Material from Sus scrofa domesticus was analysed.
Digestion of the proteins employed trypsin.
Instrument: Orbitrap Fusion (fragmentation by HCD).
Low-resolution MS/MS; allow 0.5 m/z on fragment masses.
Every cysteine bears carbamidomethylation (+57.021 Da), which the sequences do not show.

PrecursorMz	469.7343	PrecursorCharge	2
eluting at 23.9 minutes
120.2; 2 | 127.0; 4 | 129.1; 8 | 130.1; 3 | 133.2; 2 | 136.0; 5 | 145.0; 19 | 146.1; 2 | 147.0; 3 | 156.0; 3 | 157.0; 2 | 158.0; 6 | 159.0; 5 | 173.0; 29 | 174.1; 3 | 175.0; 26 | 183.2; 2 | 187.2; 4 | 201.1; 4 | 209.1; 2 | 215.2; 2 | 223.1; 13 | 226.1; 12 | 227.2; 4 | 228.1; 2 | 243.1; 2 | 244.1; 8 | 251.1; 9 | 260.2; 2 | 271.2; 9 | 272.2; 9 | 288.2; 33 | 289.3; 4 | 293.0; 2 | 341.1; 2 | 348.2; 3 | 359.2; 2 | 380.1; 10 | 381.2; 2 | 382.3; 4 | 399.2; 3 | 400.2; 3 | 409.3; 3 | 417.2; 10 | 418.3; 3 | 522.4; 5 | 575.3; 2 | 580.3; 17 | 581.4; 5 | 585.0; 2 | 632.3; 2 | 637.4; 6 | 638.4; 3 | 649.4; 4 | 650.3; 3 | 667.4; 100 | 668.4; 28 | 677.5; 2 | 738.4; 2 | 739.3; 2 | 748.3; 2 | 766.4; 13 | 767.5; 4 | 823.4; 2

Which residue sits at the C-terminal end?
That is arginine (R).

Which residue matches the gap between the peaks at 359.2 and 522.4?
That is a gap of 163.2, so it matches tyrosine (Y) (residue mass 163.1).

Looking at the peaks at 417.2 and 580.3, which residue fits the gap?
The spacing comes out at 163.1. That corresponds to tyrosine (Y), residue mass 163.1.

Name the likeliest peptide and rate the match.
#1 DGVSYELR	very high

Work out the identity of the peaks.
* 136.0 = Y immonium
* 145.0 = a2
* 158.0 = y1-NH3
* 173.0 = b2
* 175.0 = y1
* 244.1 = a3
* 271.2 = y2-NH3
* 288.2 = y2
* 341.1 = b4-H2O
* 359.2 = b4
* 399.2 = y3-H2O
* 400.2 = y3-NH3
* 417.2 = y3
* 418.3 = y3 M+1
* 522.4 = b5
* 580.3 = y4
* 581.4 = y4 M+1
* 649.4 = y5-H2O
* 667.4 = y5
* 668.4 = y5 M+1
* 766.4 = y6
* 767.5 = y6 M+1

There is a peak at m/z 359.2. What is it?
m/z 359.2: b4, the first 4 residues (DGVS), charge 1+.

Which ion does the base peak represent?
m/z 667.4 is assigned as y5, that is, the last 5 residues (SYELR), charge 1+.